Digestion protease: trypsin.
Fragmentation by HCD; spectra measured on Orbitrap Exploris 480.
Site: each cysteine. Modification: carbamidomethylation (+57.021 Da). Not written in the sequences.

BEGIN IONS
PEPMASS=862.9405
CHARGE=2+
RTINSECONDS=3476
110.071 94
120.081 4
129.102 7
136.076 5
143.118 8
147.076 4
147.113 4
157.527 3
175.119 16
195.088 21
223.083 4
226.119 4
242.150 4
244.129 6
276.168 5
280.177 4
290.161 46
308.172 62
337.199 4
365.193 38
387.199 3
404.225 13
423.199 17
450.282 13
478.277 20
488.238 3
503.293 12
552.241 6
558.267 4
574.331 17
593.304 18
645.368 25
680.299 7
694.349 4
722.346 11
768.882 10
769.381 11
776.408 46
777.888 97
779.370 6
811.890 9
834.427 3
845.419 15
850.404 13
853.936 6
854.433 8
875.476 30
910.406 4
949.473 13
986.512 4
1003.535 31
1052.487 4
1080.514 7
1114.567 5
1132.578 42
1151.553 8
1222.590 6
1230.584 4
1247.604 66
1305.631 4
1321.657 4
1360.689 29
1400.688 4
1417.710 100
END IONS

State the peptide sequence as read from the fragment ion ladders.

Precursor m/z = 862.9405, charge = 2+, neutral mass = 1723.866 Da.

y ladder (C-terminus first), start = water + proton (19.018):
y1 175.119: +156.101 = R
y2 276.168: +101.049 = T
y3 404.225: +128.057 = Q
y4 503.293: +99.068 = V
y5 574.331: +71.038 = A
y6 645.368: +71.037 = A
y7 776.408: +131.040 = M
y8 875.476: +99.068 = V
y9 1003.535: +128.059 = Q
y10 1132.578: +129.043 = E
y11 1247.604: +115.026 = D
y12 1360.689: +113.085 = L/I
y13 1417.710: +57.021 = G
What remains between the final y ion and the whole peptide (MH+)? 307.16 = a gap, left open

b ions, from the N-terminus, starting at a proton (1.007):
b 308.172: +307.165 = a gap, left open
b 365.193: +57.021 = G
b 478.277: +113.084 = L/I
b 593.304: +115.027 = D
b 722.346: +129.042 = E
b 850.404: +128.058 = Q
b 949.473: +99.069 = V
b 1080.514: +131.041 = M
b 1151.553: +71.039 = A
b 1222.590: +71.037 = A
b 1321.657: +99.067 = V
End of the b ladder to MH+ - H2O: 385.21 = a gap, left open

The steps fix {307.165}GLDEQVMAAVQTR, where a mass stands for residues that they leave open. L stands for leucine or isoleucine, which have the same mass.

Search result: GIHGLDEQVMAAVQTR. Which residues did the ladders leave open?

GIH weighs 307.164, for the gap of 307.165.
The peptide's calculated mass is 1723.868 Da.

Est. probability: 99%
Fragment assignments: y13 (1417.710); y14^2 (777.888); imm(H) (110.071); y11 (1247.604); b3 (308.172); b3-H2O (290.161); y7 (776.408); y10 (1132.578); b4 (365.193); y9 (1003.535); y8 (875.476); y12 (1360.689); y6 (645.368); int. HG (195.088); b5 (478.277); b6 (593.304); int. HGLD (423.199); y5 (574.331); y1 (175.119); b9 (949.473); b8 (850.404); a5 (450.282); y3 (404.225); y4 (503.293); b7 (722.346); y14-NH3^2 (769.381); y14-H2O^2 (768.882); b11 (1151.553); a2 (143.118); p-NH3^2 (854.433); b10 (1080.514); p-H2O^2 (853.936); b12 (1222.590); y10-H2O (1114.567); y2 (276.168); y13-NH3 (1400.688); a3 (280.177); y11-NH3 (1230.584); a4 (337.199); b13 (1321.657); int. AAV (242.150); a7 (694.349); y9-NH3 (986.512); y3-NH3 (387.199); y15^2 (834.427)